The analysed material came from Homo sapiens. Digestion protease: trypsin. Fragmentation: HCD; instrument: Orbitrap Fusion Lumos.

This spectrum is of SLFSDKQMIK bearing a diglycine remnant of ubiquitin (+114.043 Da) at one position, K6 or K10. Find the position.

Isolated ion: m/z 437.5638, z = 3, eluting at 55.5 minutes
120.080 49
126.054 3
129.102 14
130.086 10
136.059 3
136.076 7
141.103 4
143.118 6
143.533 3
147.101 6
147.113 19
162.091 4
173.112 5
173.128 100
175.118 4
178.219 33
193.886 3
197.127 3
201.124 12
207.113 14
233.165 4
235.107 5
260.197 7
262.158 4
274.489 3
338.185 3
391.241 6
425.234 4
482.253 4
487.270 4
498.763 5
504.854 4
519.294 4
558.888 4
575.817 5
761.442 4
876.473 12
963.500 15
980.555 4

Site assignment: K6 (SLFSDK(+114.04)QMIK). A modification at K6 accounts for y1 at 147.113, y2 at 260.197 and y3 at 391.241, whereas one at K10 does not.

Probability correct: 0.99
Peak assignments:
120.080 imm(F)
129.102 y1-H2O
130.086 y1-NH3
147.113 y1
173.128 a2
201.124 b2
207.113 int. FS-CO
235.107 int. FS
260.197 y2
391.241 y3
482.253 y7²⁺
519.294 y4
761.442 y5
876.473 y6
963.500 y7